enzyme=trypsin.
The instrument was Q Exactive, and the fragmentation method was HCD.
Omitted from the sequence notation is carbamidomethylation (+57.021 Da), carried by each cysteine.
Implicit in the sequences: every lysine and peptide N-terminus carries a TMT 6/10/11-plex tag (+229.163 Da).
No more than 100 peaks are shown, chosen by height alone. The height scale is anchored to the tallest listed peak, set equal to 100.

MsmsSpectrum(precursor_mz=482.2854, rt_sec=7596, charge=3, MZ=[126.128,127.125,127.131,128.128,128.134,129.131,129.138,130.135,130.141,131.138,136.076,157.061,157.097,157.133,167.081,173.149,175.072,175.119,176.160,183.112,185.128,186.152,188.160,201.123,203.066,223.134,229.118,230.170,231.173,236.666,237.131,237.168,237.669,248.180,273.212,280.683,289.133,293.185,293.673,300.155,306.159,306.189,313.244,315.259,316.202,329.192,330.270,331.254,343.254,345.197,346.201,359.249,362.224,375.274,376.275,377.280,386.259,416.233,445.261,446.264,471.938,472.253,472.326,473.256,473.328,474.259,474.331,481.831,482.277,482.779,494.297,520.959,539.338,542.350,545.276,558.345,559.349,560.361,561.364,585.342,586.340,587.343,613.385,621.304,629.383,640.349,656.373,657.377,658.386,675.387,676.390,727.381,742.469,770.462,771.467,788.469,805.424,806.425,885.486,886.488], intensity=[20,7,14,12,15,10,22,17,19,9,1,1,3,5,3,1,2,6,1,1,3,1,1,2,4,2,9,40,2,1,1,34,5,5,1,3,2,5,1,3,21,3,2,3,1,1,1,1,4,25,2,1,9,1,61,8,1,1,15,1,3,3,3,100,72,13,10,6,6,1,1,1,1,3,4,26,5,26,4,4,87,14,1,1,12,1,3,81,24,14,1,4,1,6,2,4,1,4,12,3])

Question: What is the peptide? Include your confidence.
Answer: DQLALDSPK (very strong)

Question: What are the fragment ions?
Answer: 126.128 (reporter) | 127.125 (reporter) | 127.131 (reporter) | 128.128 (reporter) | 128.134 (reporter) | 129.131 (reporter) | 129.138 (reporter) | 130.135 (reporter) | 130.141 (reporter) | 131.138 (reporter) | 157.133 (LA-CO internal) | 175.072 (DS-CO internal) | 185.128 (LA internal) | 201.123 (LD-CO internal) | 203.066 (DS internal) | 229.118 (LD internal) | 230.170 (tag ion) | 231.173 (tag ion isotope) | 237.168 (y2++) | 237.669 (y2++ isotope) | 280.683 (y3++) | 300.155 (ALD internal) | 329.192 (y4-H2O++) | 345.197 (b1) | 346.201 (b1 isotope) | 359.249 (y1-NH3) | 376.275 (y1) | 377.280 (y1 isotope) | 445.261 (a2) | 446.264 (a2 isotope) | 473.256 (b2) | 473.328 (y2) | 474.259 (b2 isotope) | 474.331 (y2 isotope) | 542.350 (y3-H2O) | 558.345 (a3) | 559.349 (a3 isotope) | 560.361 (y3) | 561.364 (y3 isotope) | 586.340 (b3) | 587.343 (b3 isotope) | 629.383 (a4) | 640.349 (b4-NH3) | 657.377 (b4) | 675.387 (y4) | 676.390 (y4 isotope) | 742.469 (a5) | 770.462 (b5) | 771.467 (b5 isotope) | 788.469 (y5) | 885.486 (b6) | 886.488 (b6 isotope)

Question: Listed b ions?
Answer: b1, b2, b3, b4, b5 and b6.

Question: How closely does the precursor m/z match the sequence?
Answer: The error is +0.3 ppm, given a calculated m/z of 482.2852.

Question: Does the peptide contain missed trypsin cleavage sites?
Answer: Missed sites: 0.

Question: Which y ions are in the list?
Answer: y1, y2, y3, y4 and y5.